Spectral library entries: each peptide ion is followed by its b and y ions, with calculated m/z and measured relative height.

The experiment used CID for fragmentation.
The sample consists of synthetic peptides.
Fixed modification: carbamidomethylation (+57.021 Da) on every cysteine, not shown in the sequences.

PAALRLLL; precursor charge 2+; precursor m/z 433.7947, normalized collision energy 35
1. [132.102:8] <y1>
2. [169.097:22] <b2>
3. [240.134:10] <b3>
4. [245.186:8] <y2>
5. [255.163:5] <b5++>
6. [311.705:13] <b6++>
7. [353.218:6] <b4>
8. [358.270:3] <y3>
9. [368.247:100] <b7++>
10. [385.268:2] <y7++>
11. [509.319:8] <b5>
12. [514.371:11] <y4>
13. [622.404:11] <b6>
14. [627.455:17] <y5>
15. [698.492:73] <y6>
16. [735.488:17] <b7>
17. [769.529:22] <y7>

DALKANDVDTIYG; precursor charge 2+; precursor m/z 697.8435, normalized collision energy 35
1. [239.103:28] <y2>
2. [300.155:1] <b3>
3. [352.187:2] <y3>
4. [414.217:2] <b8++>
5. [428.250:6] <b4>
6. [453.234:4] <y4>
7. [471.730:3] <b9++>
8. [499.287:2] <b5>
9. [522.254:12] <b10++>
10. [548.269:2] <y10++>
11. [568.261:13] <y5>
12. [578.796:60] <b11++>
13. [604.812:6] <y11++>
14. [613.330:5] <b6>
15. [640.330:12] <y12++>
16. [660.328:96] <b12++>
17. [667.330:8] <y6>
18. [728.357:5] <b7>
19. [782.357:2] <y7>
20. [827.426:27] <b8>
21. [942.453:12] <b9>
22. [967.437:3] <y9>
23. [1043.500:20] <b10>
24. [1095.532:2] <y10>
25. [1156.584:100] <b11>

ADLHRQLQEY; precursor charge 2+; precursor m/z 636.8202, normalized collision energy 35
1. [182.081:1] <y1>
2. [300.155:2] <b3>
3. [311.124:3] <y2>
4. [361.191:2] <b6++>
5. [417.733:3] <b7++>
6. [437.214:8] <b4>
7. [439.182:7] <y3>
8. [481.762:51] <b8++>
9. [487.246:13] <y7++>
10. [543.788:77] <y8++>
11. [546.283:100] <b9++>
12. [552.266:2] <y4>
13. [593.315:10] <b5>
14. [601.302:8] <y9++>
15. [680.325:3] <y5>
16. [721.374:8] <b6>
17. [834.458:24] <b7>
18. [836.426:17] <y6>
19. [962.517:16] <b8>
20. [973.485:4] <y7>

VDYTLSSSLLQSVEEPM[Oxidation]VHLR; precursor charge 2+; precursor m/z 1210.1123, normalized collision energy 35
1. [425.262:12] <y3>
2. [524.330:6] <y4>
3. [592.298:3] <b5>
4. [671.366:3] <y5>
5. [768.419:100] <y6>
6. [783.919:3] <y13++>
7. [870.951:6] <y15++>
8. [897.461:44] <y7>
9. [914.467:9] <y16++>
10. [966.478:12] <b9>
11. [971.009:6] <y17++>
12. [1021.533:6] <y18++>
13. [1026.504:56] <y8>
14. [1066.514:12] <b19++>
15. [1079.562:15] <b10>
16. [1103.065:26] <y19++>
17. [1125.572:26] <y9>
18. [1160.578:9] <y20++>
19. [1294.652:9] <b12>
20. [1340.663:47] <y11>
21. [1453.747:47] <y12>
22. [1522.764:9] <b14>
23. [1566.831:12] <y13>
24. [1651.806:15] <b15>
25. [1653.863:12] <y14>
26. [1740.895:12] <y15>
27. [1827.927:15] <y16>
28. [1994.963:3] <b18>

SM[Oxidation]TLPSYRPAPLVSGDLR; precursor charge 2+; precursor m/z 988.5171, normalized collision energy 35
1. [288.203:51] <y2>
2. [547.283:3] <y5>
3. [646.352:1] <y6>
4. [672.375:4] <y12++>
5. [715.891:3] <y13++>
6. [764.418:11] <y14++>
7. [820.960:15] <y15++>
8. [856.489:7] <y8>
9. [871.483:10] <y16++>
10. [927.526:3] <y9>
11. [945.001:1] <y17++>
12. [952.456:10] <b8>
13. [1024.579:32] <y10>
14. [1120.546:4] <b10>
15. [1217.598:1] <b11>
16. [1429.751:4] <b13>
17. [1430.775:1] <y13>
18. [1527.828:6] <y14>
19. [1688.831:100] <b16>
20. [1801.915:4] <b17>

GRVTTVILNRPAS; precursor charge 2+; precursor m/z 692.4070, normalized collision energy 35
1. [214.130:5] <b2>
2. [274.140:9] <y3>
3. [307.685:1] <b6++>
4. [313.198:3] <b3>
5. [364.227:3] <b7++>
6. [414.246:3] <b4>
7. [420.769:1] <b8++>
8. [430.241:5] <y4>
9. [477.790:1] <b9++>
10. [515.294:4] <b5>
11. [536.311:1] <y10++>
12. [544.284:15] <y5>
13. [555.841:100] <b10++>
14. [585.846:1] <y11++>
15. [604.367:5] <b11++>
16. [614.362:16] <b6>
17. [639.886:39] <b12++>
18. [657.368:29] <y6>
19. [663.896:18] <y12++>
20. [727.446:34] <b7>
21. [770.452:42] <y7>
22. [840.530:25] <b8>
23. [869.520:24] <y8>
24. [954.573:19] <b9>
25. [970.568:18] <y9>
26. [1071.616:24] <y10>
27. [1110.674:3] <b10>
28. [1170.684:30] <y11>

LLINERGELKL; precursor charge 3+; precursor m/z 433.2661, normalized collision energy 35
1. [227.175:10] <b2>
2. [373.281:1] <y3>
3. [479.769:9] <y8++>
4. [536.311:100] <y9++>
5. [583.848:2] <b10++>
6. [592.854:9] <y10++>

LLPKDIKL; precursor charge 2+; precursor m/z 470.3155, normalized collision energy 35
1. [226.665:4] <b4++>
2. [227.175:26] <b2>
3. [244.658:2] <y4++>
4. [260.197:5] <y2>
5. [340.721:9] <b6++>
6. [357.231:100] <y6++>
7. [373.281:53] <y3>
8. [404.768:21] <b7++>
9. [413.773:20] <y7++>
10. [452.323:27] <b4>
11. [488.308:3] <y4>
12. [567.350:57] <b5>
13. [680.434:5] <b6>
14. [713.456:91] <y6>
15. [808.529:9] <b7>
16. [826.540:2] <y7>

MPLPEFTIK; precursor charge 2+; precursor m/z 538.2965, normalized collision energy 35
1. [229.101:3] <b2>
2. [342.185:51] <b3>
3. [367.708:8] <y6++>
4. [424.250:25] <y7++>
5. [439.237:2] <b4>
6. [472.776:46] <y8++>
7. [508.313:3] <y4>
8. [568.280:1] <b5>
9. [637.356:3] <y5>
10. [734.408:100] <y6>
11. [816.396:1] <b7>
12. [847.492:24] <y7>
13. [929.480:3] <b8>
14. [944.545:34] <y8>

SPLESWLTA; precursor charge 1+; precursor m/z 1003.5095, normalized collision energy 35
1. [298.176:1] <b3>
2. [427.219:14] <b4>
3. [490.266:1] <y4>
4. [514.251:9] <b5>
5. [577.298:2] <y5>
6. [700.330:35] <b6>
7. [706.341:3] <y6>
8. [813.414:100] <b7>
9. [819.425:2] <y7>
10. [914.462:64] <b8>
11. [916.477:3] <y8>

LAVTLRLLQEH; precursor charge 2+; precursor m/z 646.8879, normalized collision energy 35
1. [284.197:2] <b3>
2. [285.119:11] <y2>
3. [385.245:3] <b4>
4. [413.178:10] <y3>
5. [454.769:2] <y7++>
6. [498.329:2] <b5>
7. [505.293:16] <y8++>
8. [526.262:11] <y4>
9. [554.827:48] <y9++>
10. [569.353:2] <b10++>
11. [590.346:19] <y10++>
12. [639.346:10] <y5>
13. [654.430:14] <b6>
14. [767.514:18] <b7>
15. [795.447:19] <y6>
16. [880.598:64] <b8>
17. [908.531:13] <y7>
18. [1008.656:65] <b9>
19. [1009.579:60] <y8>
20. [1108.647:8] <y9>
21. [1137.699:100] <b10>
22. [1179.684:1] <y10>

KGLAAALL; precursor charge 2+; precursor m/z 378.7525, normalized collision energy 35
1. [132.102:22] <y1>
2. [185.626:14] <b4++>
3. [186.124:2] <b2>
4. [245.186:10] <y2>
5. [299.208:2] <b3>
6. [313.205:13] <b7++>
7. [316.223:5] <y3>
8. [370.245:37] <b4>
9. [387.260:1] <y4>
10. [441.282:8] <b5>
11. [512.319:20] <b6>
12. [625.403:100] <b7>

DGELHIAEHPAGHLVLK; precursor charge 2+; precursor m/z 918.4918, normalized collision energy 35
1. [302.098:2] <b3>
2. [359.265:4] <y3>
3. [472.349:5] <y4>
4. [550.814:4] <y10++>
5. [552.241:35] <b5>
6. [609.408:4] <y5>
7. [614.291:1] <b12++>
8. [642.875:3] <y12++>
9. [665.325:51] <b6>
10. [666.430:29] <y6>
11. [682.821:15] <b13++>
12. [711.404:17] <y13++>
13. [736.362:22] <b7>
14. [737.467:15] <y7>
15. [739.363:24] <b14++>
16. [767.946:14] <y14++>
17. [788.897:99] <b15++>
18. [832.468:5] <y15++>
19. [834.520:71] <y8>
20. [845.439:70] <b16++>
21. [860.978:100] <y16++>
22. [865.405:43] <b8>
23. [971.578:41] <y9>
24. [1002.464:46] <b9>
25. [1099.517:2] <b10>
26. [1100.621:24] <y10>
27. [1170.554:10] <b11>
28. [1171.658:91] <y11>
29. [1227.575:6] <b12>
30. [1284.742:31] <y12>
31. [1364.634:7] <b13>
32. [1421.801:6] <y13>
33. [1477.718:9] <b14>
34. [1576.787:6] <b15>

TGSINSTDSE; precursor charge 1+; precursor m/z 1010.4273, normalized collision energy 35
1. [451.167:5] <y4>
2. [473.235:12] <b5>
3. [538.199:7] <y5>
4. [560.267:15] <b6>
5. [652.242:56] <y6>
6. [661.315:7] <b7>
7. [765.326:21] <y7>
8. [776.342:100] <b8>
9. [852.358:19] <y8>
10. [863.374:48] <b9>